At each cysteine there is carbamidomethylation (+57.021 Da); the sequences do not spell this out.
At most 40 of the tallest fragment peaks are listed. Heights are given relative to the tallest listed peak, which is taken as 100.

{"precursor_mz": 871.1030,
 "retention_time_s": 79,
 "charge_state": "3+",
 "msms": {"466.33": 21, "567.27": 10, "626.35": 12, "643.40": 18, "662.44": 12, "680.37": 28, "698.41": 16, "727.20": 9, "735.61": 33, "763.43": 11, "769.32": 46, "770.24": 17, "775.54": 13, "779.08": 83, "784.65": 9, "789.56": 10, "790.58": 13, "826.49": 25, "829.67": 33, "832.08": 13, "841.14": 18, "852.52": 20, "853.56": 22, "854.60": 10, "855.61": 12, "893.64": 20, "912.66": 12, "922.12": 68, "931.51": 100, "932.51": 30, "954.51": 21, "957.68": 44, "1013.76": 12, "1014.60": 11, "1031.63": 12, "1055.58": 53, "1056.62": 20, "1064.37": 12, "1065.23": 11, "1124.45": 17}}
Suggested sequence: TN[-17.0265]GEVTLAGGATSPLTGGLPATATEDVK
Assignment confidence: 35%
Could also be: anything else (prob. 65%)
Observed mass: 2610.287 Da
Annotated peaks:
466.33	y9^2+ or b5-H2O
567.27	b6-H2O
662.44	y6
680.37	b7-H2O
698.41	b7
735.61	y15^2+
763.43	y7
769.32	b8
770.24	b8 13C
775.54	b18-H2O^2+
779.08	y16^2+
784.65	b18^2+
826.49	b9
829.67	y17^2+
832.08	b19-H2O^2+
841.14	b19^2+
893.64	y19^2+
922.12	y20^2+
931.51	y9
932.51	y9 13C
954.51	b11
957.68	y21^2+
1055.58	b12
1056.62	b12 13C

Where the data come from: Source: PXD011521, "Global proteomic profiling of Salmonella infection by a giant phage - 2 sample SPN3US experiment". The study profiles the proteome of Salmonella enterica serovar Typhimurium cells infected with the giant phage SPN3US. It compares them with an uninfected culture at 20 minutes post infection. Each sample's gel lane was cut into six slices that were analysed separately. The digestion used trypsin. Mass spectrometer: LTQ Orbitrap Velos. Fragment tolerance: 0.5 m/z.